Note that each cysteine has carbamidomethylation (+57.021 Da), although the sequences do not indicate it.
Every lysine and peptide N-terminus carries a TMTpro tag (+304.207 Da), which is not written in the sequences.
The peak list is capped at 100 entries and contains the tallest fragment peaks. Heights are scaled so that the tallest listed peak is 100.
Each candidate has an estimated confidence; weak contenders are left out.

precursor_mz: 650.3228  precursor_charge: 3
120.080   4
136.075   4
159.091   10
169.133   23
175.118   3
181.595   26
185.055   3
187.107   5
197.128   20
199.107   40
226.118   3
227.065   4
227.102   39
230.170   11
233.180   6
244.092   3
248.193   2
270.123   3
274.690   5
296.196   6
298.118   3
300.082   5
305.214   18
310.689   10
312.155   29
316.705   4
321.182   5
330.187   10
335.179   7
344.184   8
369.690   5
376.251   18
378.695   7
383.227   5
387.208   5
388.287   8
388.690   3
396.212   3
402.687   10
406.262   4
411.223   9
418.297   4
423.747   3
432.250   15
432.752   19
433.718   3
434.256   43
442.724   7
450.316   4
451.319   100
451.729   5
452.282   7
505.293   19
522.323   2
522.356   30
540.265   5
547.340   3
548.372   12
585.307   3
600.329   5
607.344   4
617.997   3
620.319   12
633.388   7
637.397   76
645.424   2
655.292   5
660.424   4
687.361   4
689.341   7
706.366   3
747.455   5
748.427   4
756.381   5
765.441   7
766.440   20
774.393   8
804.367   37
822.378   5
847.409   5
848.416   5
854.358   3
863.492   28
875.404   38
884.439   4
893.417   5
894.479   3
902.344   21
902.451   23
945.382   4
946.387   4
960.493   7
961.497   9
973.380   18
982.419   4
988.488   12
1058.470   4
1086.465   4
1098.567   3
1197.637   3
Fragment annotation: 451.319 is y1 +K, 637.397 is y2 +W, 766.440 is y3 +E, 863.492 is y4 +P, 432.250 is y4++, 376.251 is b1 +A, 505.293 is b2 +E, 620.319 is b3 +D, 902.344 is b5 +S(ph)D, 973.380 is b6 +A, 1086.465 is b7 +I, 310.689 is y2-NH3++, 748.427 is y3-H2O, 689.341 is b4-H3PO4, 804.367 is b5-H3PO4, 875.404 is b6-H3PO4, 988.488 is b7-H3PO4, 945.382 is a6, 1058.470 is a7, 199.107 is PE-CO internal, 227.102 is PE internal, 411.223 is AIPE internal, 159.091 is imm. W, 305.214 is cleaved tag, 946.387 is a6 iso1
Top candidate: AEDS(ph)DAIPEWK, 0.99
Elemental formula: C71[13C]14H132N15[15N]4O30P; Theoretical neutral mass: 1947.9476 Da; Mass error: -0.5 ppm; Share of listed intensity explained: 51%; Backbone bonds with an ion: 9 of 10; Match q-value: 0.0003; Species: Mus musculus; Observed mass: 1947.947 Da; Stretches of unproven order: S4-D5

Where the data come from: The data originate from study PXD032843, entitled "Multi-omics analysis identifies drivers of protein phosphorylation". Biological source: Mus musculus. Experimental condition: strain: Collaborative Cross strains (mixed in multiplex); material: heart; treatment: fasted 6 hours; extract: Fe-NTA phosphopeptide enrichment; multiplexed samples: male and female mice of 58 Collaborative Cross strains plus pooled reference. Proteins were proteolysed with trypsin. Precursor fragmentation: HCD.